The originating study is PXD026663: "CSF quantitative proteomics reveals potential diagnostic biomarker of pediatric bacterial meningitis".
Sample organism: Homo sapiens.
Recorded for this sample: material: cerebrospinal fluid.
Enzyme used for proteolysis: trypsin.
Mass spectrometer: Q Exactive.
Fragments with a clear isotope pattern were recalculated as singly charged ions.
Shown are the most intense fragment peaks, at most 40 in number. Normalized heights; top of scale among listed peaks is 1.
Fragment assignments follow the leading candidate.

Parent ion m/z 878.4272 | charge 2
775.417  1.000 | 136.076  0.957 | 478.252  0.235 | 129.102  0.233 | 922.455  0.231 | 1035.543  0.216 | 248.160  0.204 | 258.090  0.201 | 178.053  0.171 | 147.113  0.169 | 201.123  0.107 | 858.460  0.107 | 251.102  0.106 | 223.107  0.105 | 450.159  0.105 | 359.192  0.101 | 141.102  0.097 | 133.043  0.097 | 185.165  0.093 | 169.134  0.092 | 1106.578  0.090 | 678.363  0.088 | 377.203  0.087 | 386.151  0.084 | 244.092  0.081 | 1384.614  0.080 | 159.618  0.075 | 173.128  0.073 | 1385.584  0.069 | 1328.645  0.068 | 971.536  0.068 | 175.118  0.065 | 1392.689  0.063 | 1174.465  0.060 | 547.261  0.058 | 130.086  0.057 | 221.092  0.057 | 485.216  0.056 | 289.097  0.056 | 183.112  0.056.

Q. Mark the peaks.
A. y1 +K at 147.113, y2 +T at 248.160, y3 +E at 377.203, y4 +T at 478.252, y6 +SL at 678.363, y7 +P at 775.417, y8 +M(+15.99) at 922.455, y9 +L at 1035.543, y10 +A at 1106.578, b2 +IS at 201.123, y1-H2O at 129.102, y1-NH3 at 130.086, y3-H2O at 359.192, y8-CH4SO at 858.460, y9-CH4SO at 971.536, b2-H2O at 183.112, a2 at 173.128, int(YG) at 221.092, int(SY-CO) at 223.107, int(SY) at 251.102, int(YGND) at 450.159, immonium Y at 136.076

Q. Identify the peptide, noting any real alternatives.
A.
1. ISYGNDALM(+15.99)PSLTETK (0.99)

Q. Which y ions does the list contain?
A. y1, y2, y3, y4, y6, y7, y8, y9 and y10.

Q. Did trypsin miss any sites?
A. No.